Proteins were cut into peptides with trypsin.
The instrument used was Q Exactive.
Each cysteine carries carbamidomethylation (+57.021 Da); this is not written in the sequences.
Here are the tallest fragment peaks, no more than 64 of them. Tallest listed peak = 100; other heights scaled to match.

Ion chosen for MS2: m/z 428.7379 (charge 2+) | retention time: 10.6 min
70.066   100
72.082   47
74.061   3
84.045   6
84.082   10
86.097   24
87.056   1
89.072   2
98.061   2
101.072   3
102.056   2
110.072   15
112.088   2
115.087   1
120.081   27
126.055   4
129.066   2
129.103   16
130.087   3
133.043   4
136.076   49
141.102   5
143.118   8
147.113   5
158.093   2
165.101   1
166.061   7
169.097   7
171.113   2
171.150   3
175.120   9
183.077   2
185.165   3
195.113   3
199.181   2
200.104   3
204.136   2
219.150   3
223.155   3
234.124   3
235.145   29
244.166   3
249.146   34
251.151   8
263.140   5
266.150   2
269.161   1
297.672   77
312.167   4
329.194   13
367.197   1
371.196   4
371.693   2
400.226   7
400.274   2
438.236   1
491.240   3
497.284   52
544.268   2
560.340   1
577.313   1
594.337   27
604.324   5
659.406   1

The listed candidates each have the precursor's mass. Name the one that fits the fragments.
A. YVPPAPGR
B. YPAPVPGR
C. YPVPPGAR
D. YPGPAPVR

Choice A (YVPPAPGR). b and y ions matched: 7 for A, 2 for B, 4 for C and 1 for D.

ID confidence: confident, 99%
Fragment annotation: 175.120: y1 | 329.194: y3 | 497.284: y5 | 249.146: y5++ | 594.337: y6 | 297.672: y6++ | 263.140: b2 | 158.093: y1-NH3 | 312.167: y3-NH3 | 577.313: y6-NH3 | 235.145: a2 | 141.102: int(PA-CO) | 169.097: int(PA) | 195.113: int(PP) | 266.150: int(PPA) | 70.066: immonium P | 72.082: immonium V | 112.088: immonium R-NH3 | 136.076: immonium Y